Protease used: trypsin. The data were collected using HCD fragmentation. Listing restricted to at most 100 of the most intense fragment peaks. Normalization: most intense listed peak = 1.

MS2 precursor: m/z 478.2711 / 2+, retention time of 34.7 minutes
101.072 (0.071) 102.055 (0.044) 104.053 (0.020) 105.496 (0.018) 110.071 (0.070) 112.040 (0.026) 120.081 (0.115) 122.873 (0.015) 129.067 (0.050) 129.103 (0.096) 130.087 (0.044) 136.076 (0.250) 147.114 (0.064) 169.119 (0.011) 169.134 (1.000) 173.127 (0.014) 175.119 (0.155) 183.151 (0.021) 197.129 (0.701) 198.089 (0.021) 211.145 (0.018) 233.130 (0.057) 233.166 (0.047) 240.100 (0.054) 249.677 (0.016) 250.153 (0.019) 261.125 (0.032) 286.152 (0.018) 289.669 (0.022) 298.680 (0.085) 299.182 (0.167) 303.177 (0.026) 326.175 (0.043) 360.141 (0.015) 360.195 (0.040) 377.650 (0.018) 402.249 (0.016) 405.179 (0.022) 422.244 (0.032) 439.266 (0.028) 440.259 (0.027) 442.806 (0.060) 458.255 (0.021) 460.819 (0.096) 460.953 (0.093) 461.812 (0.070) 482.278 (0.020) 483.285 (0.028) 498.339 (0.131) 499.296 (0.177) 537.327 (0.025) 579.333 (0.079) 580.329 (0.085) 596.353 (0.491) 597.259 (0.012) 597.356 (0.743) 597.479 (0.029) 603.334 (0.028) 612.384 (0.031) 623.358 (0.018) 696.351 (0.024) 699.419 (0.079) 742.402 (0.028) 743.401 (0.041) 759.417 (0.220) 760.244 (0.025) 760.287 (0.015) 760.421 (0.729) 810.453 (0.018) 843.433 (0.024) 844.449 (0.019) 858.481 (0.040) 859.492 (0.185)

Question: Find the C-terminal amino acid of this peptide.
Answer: Arginine (R).

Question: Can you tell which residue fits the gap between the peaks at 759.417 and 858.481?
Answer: It works out to 99.064, which fits valine (V) (residue mass 99.068).

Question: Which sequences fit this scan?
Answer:
- PVYPPVQR, probability 99%

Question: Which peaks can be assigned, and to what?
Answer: 101.072 imm(Q), 136.076 imm(Y), 169.134 a2, 175.119 y1, 197.129 b2, 233.130 int(YP-CO), 250.153 y4++, 261.125 int(YP), 286.152 y2-NH3, 298.680 y5++, 303.177 y2, 360.195 b3, 402.249 y3, 422.244 int(PPVQ), 482.278 y4-NH3, 499.296 y4, 579.333 y5-NH3, 596.353 y5, 759.417 y6, 858.481 y7